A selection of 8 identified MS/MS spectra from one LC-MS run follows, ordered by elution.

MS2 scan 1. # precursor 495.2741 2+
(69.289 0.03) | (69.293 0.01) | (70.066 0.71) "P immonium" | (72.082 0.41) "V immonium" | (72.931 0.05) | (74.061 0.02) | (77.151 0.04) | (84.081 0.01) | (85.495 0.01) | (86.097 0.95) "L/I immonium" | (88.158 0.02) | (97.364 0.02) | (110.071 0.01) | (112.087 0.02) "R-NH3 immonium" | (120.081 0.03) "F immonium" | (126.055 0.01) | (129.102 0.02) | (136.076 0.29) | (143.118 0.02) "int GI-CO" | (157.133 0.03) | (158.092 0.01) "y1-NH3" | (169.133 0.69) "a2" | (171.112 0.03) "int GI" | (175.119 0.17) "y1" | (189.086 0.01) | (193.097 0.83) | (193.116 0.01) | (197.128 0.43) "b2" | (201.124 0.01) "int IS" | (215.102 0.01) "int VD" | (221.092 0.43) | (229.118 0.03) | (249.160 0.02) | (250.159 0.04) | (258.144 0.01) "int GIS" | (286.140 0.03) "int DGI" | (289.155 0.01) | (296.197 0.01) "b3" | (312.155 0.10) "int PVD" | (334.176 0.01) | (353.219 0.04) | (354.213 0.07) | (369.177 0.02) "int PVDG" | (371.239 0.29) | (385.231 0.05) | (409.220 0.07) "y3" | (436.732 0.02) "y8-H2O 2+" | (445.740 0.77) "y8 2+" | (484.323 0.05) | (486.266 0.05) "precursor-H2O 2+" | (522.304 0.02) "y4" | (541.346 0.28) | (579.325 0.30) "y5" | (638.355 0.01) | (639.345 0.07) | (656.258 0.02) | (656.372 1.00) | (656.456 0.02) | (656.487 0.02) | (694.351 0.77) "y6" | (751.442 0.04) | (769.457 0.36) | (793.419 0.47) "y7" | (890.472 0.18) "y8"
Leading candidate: VPVDGISFR
Chance of being right: 99%
Calculated mass: 988.5342 Da; Bond coverage: 7 of 8; Order taken from the database: S7-F8
Further peaks fit a co-eluting peptide: GYLDGIPVR, charge 2, m/z 495.27; its peaks: b2 221.092, b3 334.176, y3 371.239, y4 484.323, y5 541.346, y6 656.372, y7 769.457

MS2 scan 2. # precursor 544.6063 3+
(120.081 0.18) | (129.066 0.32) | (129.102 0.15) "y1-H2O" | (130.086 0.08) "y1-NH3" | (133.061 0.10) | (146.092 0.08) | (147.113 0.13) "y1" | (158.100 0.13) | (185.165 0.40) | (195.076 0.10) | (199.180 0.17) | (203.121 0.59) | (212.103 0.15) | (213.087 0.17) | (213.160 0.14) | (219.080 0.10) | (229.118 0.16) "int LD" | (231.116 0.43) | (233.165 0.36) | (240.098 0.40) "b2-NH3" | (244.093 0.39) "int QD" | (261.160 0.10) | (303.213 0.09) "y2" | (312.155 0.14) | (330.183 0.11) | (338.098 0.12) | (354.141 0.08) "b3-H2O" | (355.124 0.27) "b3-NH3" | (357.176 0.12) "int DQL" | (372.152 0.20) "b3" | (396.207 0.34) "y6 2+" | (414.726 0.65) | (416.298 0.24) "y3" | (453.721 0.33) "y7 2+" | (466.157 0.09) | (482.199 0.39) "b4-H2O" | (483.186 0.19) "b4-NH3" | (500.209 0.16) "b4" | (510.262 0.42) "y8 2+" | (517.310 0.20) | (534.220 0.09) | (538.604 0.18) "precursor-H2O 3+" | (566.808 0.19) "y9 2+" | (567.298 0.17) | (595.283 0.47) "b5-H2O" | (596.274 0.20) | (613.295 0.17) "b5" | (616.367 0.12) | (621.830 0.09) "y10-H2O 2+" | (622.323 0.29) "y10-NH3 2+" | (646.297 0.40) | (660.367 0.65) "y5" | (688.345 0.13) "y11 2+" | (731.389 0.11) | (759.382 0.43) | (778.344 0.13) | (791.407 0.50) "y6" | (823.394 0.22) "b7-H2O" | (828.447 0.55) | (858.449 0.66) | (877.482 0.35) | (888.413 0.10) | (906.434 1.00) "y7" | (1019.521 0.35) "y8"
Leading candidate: QQDQLLDMDEIRK
Chance of being right: 99%
Calculated mass: 1630.7985 Da; Bond coverage: 10 of 12; Order taken from the database: D9-E10
Further peaks fit a co-eluting peptide: MVVIEMNPR, charge 2, m/z 544.78; its peaks: b2 231.116, b3 330.183, y5 646.297, y6 759.382, y7 858.449

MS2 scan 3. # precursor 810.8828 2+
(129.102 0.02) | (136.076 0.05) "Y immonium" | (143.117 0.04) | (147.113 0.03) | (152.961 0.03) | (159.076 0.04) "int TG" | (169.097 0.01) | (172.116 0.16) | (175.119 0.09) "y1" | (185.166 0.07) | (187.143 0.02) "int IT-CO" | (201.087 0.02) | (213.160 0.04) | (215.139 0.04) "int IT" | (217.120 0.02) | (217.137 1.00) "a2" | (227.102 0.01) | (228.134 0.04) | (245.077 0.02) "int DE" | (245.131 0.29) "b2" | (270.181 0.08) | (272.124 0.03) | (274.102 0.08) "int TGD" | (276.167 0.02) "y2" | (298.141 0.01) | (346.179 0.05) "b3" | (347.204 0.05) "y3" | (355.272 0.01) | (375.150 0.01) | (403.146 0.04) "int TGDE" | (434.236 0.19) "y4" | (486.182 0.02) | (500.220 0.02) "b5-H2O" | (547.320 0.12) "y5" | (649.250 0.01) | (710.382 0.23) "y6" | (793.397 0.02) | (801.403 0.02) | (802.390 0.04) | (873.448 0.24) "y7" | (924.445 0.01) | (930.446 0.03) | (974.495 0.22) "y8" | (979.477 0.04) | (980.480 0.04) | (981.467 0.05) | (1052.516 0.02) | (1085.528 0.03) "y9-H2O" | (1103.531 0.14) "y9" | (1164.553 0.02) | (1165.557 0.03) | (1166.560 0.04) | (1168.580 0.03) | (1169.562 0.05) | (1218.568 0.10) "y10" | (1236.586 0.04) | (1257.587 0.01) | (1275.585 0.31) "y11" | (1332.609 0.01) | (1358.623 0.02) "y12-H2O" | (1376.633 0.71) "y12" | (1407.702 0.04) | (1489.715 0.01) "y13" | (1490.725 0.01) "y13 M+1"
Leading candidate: MITGDETYYLSATR
Chance of being right: 99%
Calculated mass: 1619.7501 Da; Bond coverage: 13 of 13; Order taken from the database: none

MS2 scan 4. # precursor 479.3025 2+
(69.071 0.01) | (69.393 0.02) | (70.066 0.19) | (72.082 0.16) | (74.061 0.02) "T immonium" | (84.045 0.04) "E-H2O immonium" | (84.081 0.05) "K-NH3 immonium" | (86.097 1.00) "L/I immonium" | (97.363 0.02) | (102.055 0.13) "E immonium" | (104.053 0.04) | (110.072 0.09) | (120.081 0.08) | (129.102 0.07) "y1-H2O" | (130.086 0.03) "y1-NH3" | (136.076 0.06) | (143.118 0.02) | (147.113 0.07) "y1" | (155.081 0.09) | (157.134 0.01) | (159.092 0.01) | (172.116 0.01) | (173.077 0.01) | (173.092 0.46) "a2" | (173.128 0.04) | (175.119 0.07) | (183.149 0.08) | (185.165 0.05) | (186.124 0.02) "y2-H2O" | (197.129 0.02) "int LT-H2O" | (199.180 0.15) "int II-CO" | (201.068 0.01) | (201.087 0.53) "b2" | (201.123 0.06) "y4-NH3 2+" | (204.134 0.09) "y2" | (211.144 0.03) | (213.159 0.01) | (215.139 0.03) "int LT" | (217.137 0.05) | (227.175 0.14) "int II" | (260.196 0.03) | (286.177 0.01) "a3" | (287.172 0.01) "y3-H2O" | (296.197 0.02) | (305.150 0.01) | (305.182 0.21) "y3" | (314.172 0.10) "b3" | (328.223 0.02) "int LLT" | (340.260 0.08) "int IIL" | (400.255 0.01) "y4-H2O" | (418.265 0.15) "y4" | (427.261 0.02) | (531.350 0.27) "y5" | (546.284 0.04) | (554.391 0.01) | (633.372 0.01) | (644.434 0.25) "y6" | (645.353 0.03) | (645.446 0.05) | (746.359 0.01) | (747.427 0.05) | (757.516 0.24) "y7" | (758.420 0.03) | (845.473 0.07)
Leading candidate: AEIILLTGK
Chance of being right: 99%
Calculated mass: 956.5906 Da; Bond coverage: 7 of 8; Order taken from the database: A1-E2

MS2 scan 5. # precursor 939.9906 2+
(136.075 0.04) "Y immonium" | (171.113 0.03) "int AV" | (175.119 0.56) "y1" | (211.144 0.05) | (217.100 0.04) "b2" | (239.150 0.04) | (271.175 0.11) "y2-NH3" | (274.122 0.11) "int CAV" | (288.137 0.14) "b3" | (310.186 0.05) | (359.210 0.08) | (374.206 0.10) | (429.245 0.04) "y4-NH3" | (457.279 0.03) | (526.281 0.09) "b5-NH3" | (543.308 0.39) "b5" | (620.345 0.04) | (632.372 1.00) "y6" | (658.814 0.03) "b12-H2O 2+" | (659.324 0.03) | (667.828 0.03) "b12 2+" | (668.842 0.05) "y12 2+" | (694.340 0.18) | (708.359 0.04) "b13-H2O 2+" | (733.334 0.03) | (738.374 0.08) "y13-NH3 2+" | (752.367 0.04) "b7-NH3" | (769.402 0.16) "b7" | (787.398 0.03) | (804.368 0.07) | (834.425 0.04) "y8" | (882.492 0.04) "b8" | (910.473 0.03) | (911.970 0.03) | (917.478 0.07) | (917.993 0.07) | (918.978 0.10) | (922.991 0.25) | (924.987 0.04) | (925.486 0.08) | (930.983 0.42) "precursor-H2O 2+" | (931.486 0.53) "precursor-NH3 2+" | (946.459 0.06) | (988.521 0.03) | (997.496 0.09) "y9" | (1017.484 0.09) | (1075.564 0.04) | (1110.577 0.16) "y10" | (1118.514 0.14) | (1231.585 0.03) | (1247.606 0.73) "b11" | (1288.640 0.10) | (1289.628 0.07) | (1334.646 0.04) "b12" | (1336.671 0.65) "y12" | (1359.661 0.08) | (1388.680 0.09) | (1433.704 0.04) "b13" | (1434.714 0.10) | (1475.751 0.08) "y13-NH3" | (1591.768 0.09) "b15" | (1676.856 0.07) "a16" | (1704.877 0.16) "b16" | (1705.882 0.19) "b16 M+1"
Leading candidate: LCAVRPELYSDSVSAIR
Chance of being right: 90%

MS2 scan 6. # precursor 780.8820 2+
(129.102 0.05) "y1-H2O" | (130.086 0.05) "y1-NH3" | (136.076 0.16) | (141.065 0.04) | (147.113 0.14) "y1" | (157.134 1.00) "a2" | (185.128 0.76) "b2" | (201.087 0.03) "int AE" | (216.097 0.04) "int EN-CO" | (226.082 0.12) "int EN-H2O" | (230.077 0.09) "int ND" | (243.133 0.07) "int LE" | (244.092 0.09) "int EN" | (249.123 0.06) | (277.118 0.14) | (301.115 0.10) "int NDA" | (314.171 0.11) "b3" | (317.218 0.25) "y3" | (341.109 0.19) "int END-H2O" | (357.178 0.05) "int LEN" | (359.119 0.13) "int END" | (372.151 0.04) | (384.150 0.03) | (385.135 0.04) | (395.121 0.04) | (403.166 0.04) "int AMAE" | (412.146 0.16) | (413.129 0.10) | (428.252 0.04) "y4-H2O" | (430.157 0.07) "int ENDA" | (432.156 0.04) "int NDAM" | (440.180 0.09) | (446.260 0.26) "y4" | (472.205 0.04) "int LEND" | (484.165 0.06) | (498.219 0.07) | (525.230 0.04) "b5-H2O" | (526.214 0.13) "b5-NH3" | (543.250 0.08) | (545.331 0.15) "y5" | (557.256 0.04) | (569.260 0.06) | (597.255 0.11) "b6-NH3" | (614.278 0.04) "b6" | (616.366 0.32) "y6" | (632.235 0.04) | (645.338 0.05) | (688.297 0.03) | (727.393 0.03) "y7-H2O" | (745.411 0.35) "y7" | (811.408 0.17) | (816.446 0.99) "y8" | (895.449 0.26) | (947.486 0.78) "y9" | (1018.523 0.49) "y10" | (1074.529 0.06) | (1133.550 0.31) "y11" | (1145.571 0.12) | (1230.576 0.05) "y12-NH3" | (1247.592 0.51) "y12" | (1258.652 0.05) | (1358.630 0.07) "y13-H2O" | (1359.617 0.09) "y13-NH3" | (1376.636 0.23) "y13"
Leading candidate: ALENDAMAEAVEGIK
Chance of being right: 99%
Calculated mass: 1559.7501 Da; Bond coverage: 12 of 14; Order taken from the database: A1-L2, G13-I14

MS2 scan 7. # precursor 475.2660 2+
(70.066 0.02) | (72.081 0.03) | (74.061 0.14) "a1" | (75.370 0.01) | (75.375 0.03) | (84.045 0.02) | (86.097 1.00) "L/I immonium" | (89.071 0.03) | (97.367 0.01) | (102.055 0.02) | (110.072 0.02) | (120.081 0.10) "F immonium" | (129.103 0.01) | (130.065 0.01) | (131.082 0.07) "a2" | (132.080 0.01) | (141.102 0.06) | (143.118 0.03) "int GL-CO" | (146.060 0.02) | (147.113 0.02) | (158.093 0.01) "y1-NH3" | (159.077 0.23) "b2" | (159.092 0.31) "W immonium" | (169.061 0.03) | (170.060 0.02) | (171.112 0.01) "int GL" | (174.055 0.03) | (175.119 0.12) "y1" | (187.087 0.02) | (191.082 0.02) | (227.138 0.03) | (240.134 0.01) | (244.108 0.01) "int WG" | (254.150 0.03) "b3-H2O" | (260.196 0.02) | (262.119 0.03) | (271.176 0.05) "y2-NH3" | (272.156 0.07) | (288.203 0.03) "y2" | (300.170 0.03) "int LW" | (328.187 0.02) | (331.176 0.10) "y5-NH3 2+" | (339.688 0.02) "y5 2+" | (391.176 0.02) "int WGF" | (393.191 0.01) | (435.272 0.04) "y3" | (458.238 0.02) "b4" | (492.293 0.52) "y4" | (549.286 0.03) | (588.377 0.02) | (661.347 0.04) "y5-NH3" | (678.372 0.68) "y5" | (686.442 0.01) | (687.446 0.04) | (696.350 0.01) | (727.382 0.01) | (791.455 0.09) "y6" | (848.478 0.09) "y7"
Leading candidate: TGLWGFIR
Chance of being right: 99%
Calculated mass: 948.5181 Da; Bond coverage: 7 of 7; Order taken from the database: none

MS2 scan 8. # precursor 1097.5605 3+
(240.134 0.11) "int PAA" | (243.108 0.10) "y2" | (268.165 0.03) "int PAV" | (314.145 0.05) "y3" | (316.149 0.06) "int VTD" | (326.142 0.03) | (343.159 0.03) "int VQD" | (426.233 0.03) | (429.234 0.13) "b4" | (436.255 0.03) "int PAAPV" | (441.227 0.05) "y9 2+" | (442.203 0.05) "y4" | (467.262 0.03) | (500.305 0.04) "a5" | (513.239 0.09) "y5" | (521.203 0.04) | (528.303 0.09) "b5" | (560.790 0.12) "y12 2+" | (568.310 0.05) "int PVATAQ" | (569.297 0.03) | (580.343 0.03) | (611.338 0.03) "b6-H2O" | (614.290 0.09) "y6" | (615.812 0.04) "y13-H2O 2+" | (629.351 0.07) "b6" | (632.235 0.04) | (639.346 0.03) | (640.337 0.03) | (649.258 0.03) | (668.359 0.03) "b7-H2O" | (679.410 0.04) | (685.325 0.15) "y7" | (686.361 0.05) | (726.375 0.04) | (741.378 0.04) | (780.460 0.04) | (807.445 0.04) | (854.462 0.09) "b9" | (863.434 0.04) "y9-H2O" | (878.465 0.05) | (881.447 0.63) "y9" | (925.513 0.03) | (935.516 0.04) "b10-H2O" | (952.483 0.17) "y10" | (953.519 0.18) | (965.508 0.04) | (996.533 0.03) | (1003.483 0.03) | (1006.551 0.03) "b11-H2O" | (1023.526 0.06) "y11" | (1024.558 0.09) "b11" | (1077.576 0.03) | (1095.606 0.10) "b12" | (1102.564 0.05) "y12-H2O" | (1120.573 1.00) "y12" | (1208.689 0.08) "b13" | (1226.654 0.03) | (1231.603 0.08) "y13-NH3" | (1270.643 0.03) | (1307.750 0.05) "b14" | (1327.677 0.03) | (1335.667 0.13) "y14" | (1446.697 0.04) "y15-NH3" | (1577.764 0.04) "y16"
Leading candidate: LVTDVTGPAVAALVQDYNQSQPAAPVATAQASH
Chance of being right: 99%
Calculated mass: 3289.6579 Da; Bond coverage: 20 of 32; Order taken from the database: L1-D4, G7-A9, V10-A11, Q15-Y17, N18-Q19, S20-Q21, P25-V26, S32-H33

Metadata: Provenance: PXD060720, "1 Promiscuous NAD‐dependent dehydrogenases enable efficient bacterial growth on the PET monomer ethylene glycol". Sample species: Paracoccus denitrificans SD1. Experimental condition: material: cells. The digesting enzyme was trypsin. The measurements used Orbitrap Exploris 480 as the mass spectrometer and HCD for fragmentation.